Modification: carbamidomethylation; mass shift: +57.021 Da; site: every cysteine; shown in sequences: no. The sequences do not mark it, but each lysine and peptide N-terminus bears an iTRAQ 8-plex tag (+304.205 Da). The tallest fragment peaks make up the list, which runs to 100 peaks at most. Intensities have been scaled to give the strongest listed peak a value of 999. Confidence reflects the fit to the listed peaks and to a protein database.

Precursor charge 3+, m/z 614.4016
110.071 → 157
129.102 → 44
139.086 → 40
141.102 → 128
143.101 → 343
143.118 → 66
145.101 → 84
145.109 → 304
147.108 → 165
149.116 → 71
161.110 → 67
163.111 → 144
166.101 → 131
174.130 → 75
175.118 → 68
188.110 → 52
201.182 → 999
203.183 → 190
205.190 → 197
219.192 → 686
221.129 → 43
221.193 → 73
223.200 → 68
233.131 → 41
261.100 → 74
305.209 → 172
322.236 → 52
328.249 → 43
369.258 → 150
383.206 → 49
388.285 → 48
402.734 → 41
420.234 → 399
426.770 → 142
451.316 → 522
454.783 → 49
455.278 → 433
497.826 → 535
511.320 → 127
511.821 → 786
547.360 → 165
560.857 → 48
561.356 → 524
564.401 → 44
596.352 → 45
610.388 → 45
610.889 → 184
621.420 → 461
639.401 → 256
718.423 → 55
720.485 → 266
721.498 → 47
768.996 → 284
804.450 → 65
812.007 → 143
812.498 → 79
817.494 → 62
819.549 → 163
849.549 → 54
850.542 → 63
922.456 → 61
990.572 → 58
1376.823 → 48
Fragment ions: 451.316 y1; 564.401 y2; 621.420 y3; 720.485 y4; 819.549 y5; 420.234 b1; 426.770 b2 2+; 455.278 b3 2+; 511.821 b4 2+; 561.356 b5 2+; 610.889 b6 2+; 639.401 b7 2+; 305.209 tag ion
Top candidate: DKGIVVGIK
Conf.: 0.99
Not ruled out: n/a
Modifications: only the fixed ones; Theoretical neutral mass: 1840.1914 Da; Precursor mass error: -4.6 ppm; Explained intensity: 39%; Backbone bonds with an ion: 8 of 8; Species: Ctenopharyngodon idella; Precursor neutral mass: 1840.183 Da; Order not fixed by the main ion series: none

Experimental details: The enzyme used for digestion was trypsin. MS/MS acquired on Q Exactive.